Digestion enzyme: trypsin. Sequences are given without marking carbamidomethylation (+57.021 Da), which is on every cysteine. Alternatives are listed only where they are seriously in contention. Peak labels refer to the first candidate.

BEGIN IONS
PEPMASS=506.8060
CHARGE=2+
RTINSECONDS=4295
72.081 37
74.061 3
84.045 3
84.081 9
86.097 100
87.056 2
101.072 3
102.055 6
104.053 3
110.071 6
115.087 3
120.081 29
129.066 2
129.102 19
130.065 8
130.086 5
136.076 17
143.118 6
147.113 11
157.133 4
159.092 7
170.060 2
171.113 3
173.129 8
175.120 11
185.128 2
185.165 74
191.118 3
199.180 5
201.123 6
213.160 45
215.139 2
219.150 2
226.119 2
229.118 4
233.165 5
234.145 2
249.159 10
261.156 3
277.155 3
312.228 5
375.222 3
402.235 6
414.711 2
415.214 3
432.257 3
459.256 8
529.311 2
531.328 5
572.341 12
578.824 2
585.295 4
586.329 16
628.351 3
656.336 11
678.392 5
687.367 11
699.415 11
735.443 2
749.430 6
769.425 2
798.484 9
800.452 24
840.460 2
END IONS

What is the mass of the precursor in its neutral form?
(m/z − 1.00728) × 2 = 1011.597 Da.

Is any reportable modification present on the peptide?
No.

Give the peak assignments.
72.081 [V immonium]; 84.081 [K-NH3 immonium]; 86.097 [L/I immonium]; 129.102 [y1-H2O]; 130.086 [y1-NH3]; 143.118 [int(LG-CO)]; 147.113 [y1]; 171.113 [int(LG)]; 185.165 [a2]; 201.123 [int(LD-CO)]; 213.160 [b2]; 226.119 [int(GPA)]; 229.118 [int(LD)]; 234.145 [y2]; 402.235 [y4]; 459.256 [y5]; 572.341 [y6]; 687.367 [y7]; 800.452 [y8]

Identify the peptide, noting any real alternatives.
VILDLGPASK
Est. probability: 99%
Likely also present: VLVLGSGPIR/2 at m/z 505.82, with 175.120 [y1]; 312.228 [b3]; 529.311 [y5]; 586.329 [y6]; 699.415 [y7]; 798.484 [y8]